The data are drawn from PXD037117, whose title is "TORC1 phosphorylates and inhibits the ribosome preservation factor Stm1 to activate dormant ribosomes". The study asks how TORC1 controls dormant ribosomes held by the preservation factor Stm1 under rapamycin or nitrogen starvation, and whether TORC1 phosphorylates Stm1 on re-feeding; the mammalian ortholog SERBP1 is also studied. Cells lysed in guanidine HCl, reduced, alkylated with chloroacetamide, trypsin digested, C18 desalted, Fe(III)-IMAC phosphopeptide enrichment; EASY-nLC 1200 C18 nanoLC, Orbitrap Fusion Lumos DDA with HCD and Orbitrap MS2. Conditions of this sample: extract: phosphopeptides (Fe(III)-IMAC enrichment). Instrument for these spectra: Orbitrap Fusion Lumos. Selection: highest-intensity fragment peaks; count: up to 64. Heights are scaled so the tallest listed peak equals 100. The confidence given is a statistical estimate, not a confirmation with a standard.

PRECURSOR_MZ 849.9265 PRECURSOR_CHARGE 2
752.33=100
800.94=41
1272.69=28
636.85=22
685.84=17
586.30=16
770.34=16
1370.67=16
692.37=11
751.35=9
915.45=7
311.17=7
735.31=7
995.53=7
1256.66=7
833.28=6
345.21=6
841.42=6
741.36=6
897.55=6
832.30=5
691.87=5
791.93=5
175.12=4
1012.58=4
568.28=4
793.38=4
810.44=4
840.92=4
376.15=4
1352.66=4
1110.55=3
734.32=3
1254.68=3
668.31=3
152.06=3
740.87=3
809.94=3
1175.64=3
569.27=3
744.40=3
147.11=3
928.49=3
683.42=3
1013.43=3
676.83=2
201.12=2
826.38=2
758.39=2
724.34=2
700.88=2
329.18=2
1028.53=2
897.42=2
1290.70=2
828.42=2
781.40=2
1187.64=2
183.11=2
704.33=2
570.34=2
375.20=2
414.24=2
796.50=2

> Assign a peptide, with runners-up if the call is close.
1. LSQPYDTLLRS[+79.9663]PTK | 95%

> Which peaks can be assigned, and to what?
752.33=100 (none)
800.94=41 (precursor-H3PO4++)
1272.69=28 (y11-H3PO4+)
636.85=22 (y11-H3PO4++)
685.84=17 (y11++)
586.30=16 (none)
770.34=16 (none)
1370.67=16 (y11+)
692.37=11 (none)
751.35=9 (none)
915.45=7 (none)
311.17=7 (b3-H2O+)
735.31=7 (none)
995.53=7 (y8+)
1256.66=7 (b11-H3PO4+)
833.28=6 (none)
345.21=6 (y3+)
841.42=6 (precursor-NH3++)
741.36=6 (y12-NH3++)
897.55=6 (y8-H3PO4+)
832.30=5 (none)
691.87=5 (none)
791.93=5 (none)
175.12=4 (none)
1012.58=4 (y9-H3PO4+)
568.28=4 (none)
793.38=4 (y13++)
810.44=4 (none)
840.92=4 (precursor-H2O++)
376.15=4 (int PYD)
1352.66=4 (y11-H2O+)
1110.55=3 (y9+)
734.32=3 (none)
1254.68=3 (none)
668.31=3 (y5+)
152.06=3 (none)
740.87=3 (y12-H2O++)
809.94=3 (none)
1175.64=3 (y10-H3PO4+)
569.27=3 (none)
744.40=3 (y13-H3PO4++)
147.11=3 (y1+)
928.49=3 (none)
683.42=3 (y6-H3PO4+)
1013.43=3 (none)
676.83=2 (y11-H2O++)
201.12=2 (b2+)
826.38=2 (none)
758.39=2 (none)
724.34=2 (none)
700.88=2 (y12-H3PO4++)
329.18=2 (b3+)
1028.53=2 (none)
897.42=2 (none)
1290.70=2 (none)
828.42=2 (none)
781.40=2 (y6+)
1187.64=2 (b10+)
183.11=2 (b2-H2O+)
704.33=2 (b6+)
570.34=2 (y5-H3PO4+)
375.20=2 (none)
414.24=2 (y4-H3PO4+)
796.50=2 (y7-H3PO4+)

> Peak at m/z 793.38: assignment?
m/z 793.38 is y13++: the last 13 residues (SQPYDTLLRSPTK), charge 2+.

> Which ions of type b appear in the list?
b2, b3, b6 and b10.

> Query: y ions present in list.
y1, y3, y5, y6, y8, y9, y11 and y13.

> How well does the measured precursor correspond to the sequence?
Against the calculated m/z of 849.9268, the error is -0.3 ppm.